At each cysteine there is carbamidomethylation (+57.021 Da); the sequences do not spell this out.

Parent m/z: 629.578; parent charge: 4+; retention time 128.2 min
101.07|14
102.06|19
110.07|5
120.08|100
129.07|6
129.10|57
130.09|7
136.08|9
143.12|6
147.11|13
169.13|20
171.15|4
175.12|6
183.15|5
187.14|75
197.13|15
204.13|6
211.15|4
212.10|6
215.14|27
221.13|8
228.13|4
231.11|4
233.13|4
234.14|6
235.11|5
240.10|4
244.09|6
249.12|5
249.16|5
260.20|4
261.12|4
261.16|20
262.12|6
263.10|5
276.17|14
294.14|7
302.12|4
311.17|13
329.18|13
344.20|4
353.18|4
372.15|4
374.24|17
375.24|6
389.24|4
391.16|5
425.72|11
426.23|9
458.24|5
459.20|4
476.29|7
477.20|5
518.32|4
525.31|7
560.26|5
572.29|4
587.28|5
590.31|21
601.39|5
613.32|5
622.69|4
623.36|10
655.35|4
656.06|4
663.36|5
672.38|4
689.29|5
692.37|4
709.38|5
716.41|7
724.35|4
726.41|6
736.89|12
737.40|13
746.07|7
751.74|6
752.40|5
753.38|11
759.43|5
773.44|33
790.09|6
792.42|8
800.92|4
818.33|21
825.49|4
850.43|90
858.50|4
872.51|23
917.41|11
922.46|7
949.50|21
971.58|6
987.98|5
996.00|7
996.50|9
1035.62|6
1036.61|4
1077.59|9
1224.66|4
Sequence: TLNPVFNEQFTFKVPYSELGGK (99%)
Intensity explained: 67%; Taxon: Mus musculus; Order taken from the database: T1-L2, P4-V5, N7-E8, P15-Y16, S17-E18
Peaks accounted for: 147.11 (y1); 204.13 (y2); 261.16 (y3); 374.24 (y4); 590.31 (y6); 850.43 (y8); 425.72 (y8 2+); 949.50 (y9); 1077.59 (y10); 1224.66 (y11); 663.36 (y12 2+); 736.89 (y13 2+); 800.92 (y14 2+); 922.46 (y16 2+); 996.00 (y17 2+); 215.14 (b2); 329.18 (b3); 525.31 (b5); 672.38 (b6); 129.10 (y1-H2O); 130.09 (y1-NH3); 197.13 (b2-H2O); 311.17 (b3-H2O); 655.35 (b6-NH3); 187.14 (a2); 212.10 (internal-NP); 221.13 (internal-FT-CO); 228.13 (internal-LN); 231.11 (internal-FT-H2O); 233.13 (internal-PY-CO); 244.09 (internal-NE); 249.12 (internal-FT); 261.12 (internal-PY); 262.12 (internal-FN); 276.17 (internal-FK); 344.20 (internal-PVF); 372.15 (internal-NEQ); 375.24 (internal-FKV); 391.16 (internal-FNE); 458.24 (internal-NPVF); 476.29 (internal-TFKV); 477.20 (internal-PYSE); 587.28 (internal-PVFNE); 101.07 (imm(Q)); 102.06 (imm(E)); 120.08 (imm(F)); 136.08 (imm(Y)); 996.50 (y17 2+ M+1)
Probable second peptide in the scan: M(+15.99)QVNAEEVVVGDLVEIK (3+, m/z 630.00): 260.20 (y2); 389.24 (y3); 601.39 (y5); 689.29 (b6); 773.44 (y7); 818.33 (b7); 872.51 (y8); 917.41 (b8); 971.58 (y9)

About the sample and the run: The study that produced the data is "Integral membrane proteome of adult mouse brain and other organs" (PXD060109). Taxonomy: Mus musculus. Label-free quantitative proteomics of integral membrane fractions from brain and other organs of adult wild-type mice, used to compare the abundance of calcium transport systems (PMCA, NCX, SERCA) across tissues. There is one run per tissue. The sample: genotype: wild type; material: forebrain; extract: integral membrane fraction (carbonate-extracted); time: adult. Digested with trypsin.